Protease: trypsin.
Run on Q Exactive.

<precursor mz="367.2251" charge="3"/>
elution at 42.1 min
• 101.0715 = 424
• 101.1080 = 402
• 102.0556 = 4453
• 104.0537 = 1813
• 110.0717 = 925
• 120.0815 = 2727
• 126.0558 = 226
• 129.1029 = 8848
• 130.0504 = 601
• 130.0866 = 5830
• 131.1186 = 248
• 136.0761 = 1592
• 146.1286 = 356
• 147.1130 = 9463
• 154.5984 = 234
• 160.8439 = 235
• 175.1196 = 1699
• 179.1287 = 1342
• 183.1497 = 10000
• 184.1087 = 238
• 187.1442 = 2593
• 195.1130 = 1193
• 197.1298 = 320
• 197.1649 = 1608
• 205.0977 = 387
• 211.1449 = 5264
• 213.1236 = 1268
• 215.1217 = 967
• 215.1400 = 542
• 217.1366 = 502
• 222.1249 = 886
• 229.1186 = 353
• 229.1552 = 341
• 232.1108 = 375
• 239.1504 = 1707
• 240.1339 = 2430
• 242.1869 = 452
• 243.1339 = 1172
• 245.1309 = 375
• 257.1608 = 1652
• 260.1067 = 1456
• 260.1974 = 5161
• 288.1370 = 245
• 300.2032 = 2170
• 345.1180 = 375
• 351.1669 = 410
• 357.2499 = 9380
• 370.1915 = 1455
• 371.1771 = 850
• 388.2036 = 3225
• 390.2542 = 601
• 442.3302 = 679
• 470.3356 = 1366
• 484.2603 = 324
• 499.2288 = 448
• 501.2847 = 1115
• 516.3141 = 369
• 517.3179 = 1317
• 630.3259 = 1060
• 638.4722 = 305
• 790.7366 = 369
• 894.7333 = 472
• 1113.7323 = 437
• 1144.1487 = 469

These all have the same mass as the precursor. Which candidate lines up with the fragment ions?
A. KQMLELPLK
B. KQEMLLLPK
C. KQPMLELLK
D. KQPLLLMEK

A - KQMLELPLK.

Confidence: firm
Matched peaks:
- y(1)+, 147.1130
- y(2)+, 260.1974
- y(3)+, 357.2499
- y(3)++, 179.1287
- y(4)+, 470.3356
- b(2)+, 257.1608
- b(3)+, 388.2036
- b(4)+, 501.2847
- b(5)+, 630.3259
- y(1)-H2O+, 129.1029
- y(1)-NH3+, 130.0866
- y(2)-H2O+, 242.1869
- b(2)-H2O+, 239.1504
- b(2)-NH3+, 240.1339
- b(3)-H2O+, 370.1915
- b(3)-NH3+, 371.1771
- b(4)-NH3+, 484.2603
- a(1)+, 101.1080
- internal-LP-CO, 183.1497
- internal-LP, 211.1449
- internal-LE-CO, 215.1400
- internal-ML-CO, 217.1366
- internal-QM-CO, 232.1108
- internal-LE, 243.1339
- internal-ML, 245.1309
- internal-QM, 260.1067
- Imm-Q, 101.0715
- Imm-E, 102.0556
- Imm-M, 104.0537